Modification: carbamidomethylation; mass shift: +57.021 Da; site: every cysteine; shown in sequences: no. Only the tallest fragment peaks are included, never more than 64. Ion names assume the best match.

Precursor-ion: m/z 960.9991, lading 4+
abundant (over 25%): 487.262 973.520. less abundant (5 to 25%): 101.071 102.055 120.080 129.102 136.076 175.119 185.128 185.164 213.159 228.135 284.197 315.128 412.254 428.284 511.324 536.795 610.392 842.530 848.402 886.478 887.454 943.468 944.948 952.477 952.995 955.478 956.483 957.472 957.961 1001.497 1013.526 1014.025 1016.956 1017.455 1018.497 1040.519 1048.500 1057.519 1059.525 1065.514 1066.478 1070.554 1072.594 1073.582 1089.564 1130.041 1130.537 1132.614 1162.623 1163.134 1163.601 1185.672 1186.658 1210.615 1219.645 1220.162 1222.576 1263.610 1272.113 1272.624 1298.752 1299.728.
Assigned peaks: {"101.071": "Imm-Q", "102.055": "Imm-E", "120.080": "Imm-F", "175.119": "y1+", "185.128": "b2+", "185.164": "internal LV-CO", "213.159": "internal LV", "228.135": "internal VQ", "284.197": "b3+", "315.128": "internal QEG", "412.254": "b4+", "487.262": "y9++", "511.324": "b5+", "536.795": "y10++", "610.392": "b6+", "944.948": "b17++", "956.483": "prec-H2O++++", "973.520": "y9+", "1001.497": "b18++", "1065.514": "b19++", "1072.594": "y10+", "1130.041": "b20++", "1130.537": "b20++ iso1", "1185.672": "y11+", "1222.576": "b22++", "1263.610": "b23-NH3++", "1272.113": "b23++", "1272.624": "b23++ iso1", "1298.752": "y12+"}
Possible peptides:
1. ALVQVVNCN(deam)GERVFDGELQEGQVLIVPQNFAVAAR (prob. 70%)
2. ALVQVVN(deam)CNGERVFDGELQEGQVLIVPQNFAVAAR (prob. 15%)
3. other (prob. 15%)
Positional isomers that this scan does not fully resolve.

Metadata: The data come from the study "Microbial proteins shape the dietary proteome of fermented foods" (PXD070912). Bead-beating lysis in 5% SDS, S-Trap digestion with trypsin, 1 µg peptides on 75 cm PepMap C18 nanoLC, 140 min gradient, Orbitrap Exploris 480 DDA top-15. Sample details: material: tempeh; extract: SDS lysate, S-Trap tryptic peptides. Digestion of the proteins employed trypsin. Tandem mass spectra were obtained on Orbitrap Exploris 480 by means of HCD fragmentation.